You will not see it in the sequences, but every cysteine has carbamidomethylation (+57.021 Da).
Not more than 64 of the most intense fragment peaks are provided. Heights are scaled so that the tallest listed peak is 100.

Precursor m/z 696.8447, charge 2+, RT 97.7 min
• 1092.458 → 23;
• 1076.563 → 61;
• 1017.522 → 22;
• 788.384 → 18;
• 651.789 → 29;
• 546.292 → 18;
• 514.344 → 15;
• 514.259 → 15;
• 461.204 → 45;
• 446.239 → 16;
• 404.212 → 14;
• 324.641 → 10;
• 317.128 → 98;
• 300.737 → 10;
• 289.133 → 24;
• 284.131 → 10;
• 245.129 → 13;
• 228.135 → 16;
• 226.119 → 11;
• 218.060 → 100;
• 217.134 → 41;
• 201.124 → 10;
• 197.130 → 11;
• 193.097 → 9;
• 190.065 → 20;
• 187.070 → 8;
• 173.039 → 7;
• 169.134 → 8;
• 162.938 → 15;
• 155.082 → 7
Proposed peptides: {"CGVPFTDLVDAAK": "65%"}
Ion assignments: 169.134 [int. VP-CO]; 187.070 [int. DA]; 190.065 [a2]; 197.130 [int. VP]; 201.124 [y2-NH3]; 217.134 [int. PF-CO]; 218.060 [b2]; 245.129 [int. PF]; 289.133 [a3]; 317.128 [b3]; 404.212 [y4]; 461.204 [int. PFTD]; 1076.563 [y10]

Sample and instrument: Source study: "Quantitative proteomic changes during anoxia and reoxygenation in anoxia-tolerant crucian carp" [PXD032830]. The study asks how the proteome of the anoxia-tolerant crucian carp responds to anoxia and reoxygenation. Brain, heart and liver from fish kept in normoxia, five days of anoxia, or five days of anoxia plus one day of reoxygenation (six fish per group) were analysed by label-free proteomics. Sample conditions: organism: Carassius carassius. The digestion used trypsin. MS used: Q Exactive.